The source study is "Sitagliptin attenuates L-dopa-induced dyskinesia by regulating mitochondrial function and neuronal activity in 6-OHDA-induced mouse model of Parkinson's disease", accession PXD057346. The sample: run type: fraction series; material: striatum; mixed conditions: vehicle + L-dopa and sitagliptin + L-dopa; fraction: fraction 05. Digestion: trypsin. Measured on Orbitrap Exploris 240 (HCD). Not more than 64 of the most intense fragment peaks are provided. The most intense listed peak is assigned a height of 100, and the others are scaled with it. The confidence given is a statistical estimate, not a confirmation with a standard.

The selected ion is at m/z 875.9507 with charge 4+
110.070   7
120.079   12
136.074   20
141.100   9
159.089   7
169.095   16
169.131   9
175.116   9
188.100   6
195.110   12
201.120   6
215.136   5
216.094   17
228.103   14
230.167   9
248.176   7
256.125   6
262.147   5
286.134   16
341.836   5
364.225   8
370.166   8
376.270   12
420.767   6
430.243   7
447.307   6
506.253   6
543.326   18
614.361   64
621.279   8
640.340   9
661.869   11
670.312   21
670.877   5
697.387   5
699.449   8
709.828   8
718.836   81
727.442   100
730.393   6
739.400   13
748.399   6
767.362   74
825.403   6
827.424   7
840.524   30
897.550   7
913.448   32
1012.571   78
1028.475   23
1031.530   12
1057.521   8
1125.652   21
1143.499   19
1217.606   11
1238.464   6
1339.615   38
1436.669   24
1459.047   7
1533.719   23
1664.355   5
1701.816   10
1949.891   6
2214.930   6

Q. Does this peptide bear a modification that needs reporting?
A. Yes, record a TMT 6/10/11-plex tag on the N-terminus.

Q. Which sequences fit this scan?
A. {"(+229.16)-EALAIIGDINTATVSTPAPPPVDDSWLQHSR": 0.99}

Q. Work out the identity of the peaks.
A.
ion	m/z
y1 +R	175.116
y2 +S	262.147
y5 +LQH	640.340
y7 +SW	913.448
y8 +D	1028.475
y9 +D	1143.499
y11 +PV	1339.615
y11++	670.312
y12 +P	1436.669
y12++	718.836
y13 +P	1533.719
y13++	767.362
y15 +PA	1701.816
b2 +(+229.16)-EA	430.243
b3 +L	543.326
b4 +A	614.361
b5 +I	727.442
b6 +I	840.524
b7 +G	897.550
b8 +D	1012.571
b9 +I	1125.652
y12-H2O++	709.828
a5	699.449
internal-PA-CO	141.100
internal-PA	169.095
internal-NT-CO	188.100
internal-PP	195.110
internal-TV	201.120
internal-NT	216.094
internal-IGD	286.134
internal-PPPVD	506.253
internal-PPPVDD	621.279
Imm-H	110.070
Imm-W	159.089
whole tag	230.167

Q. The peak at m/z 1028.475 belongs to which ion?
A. Peak at m/z 1028.475, assigned y8: the last 8 residues (DSWLQHSR), charge 1+.

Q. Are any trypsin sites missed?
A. None present.

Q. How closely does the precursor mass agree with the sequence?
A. Calc. m/z 875.9610, error -11.8 ppm.

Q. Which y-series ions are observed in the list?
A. y1, y2, y5, y7, y8, y9, y11, y12, y13 and y15.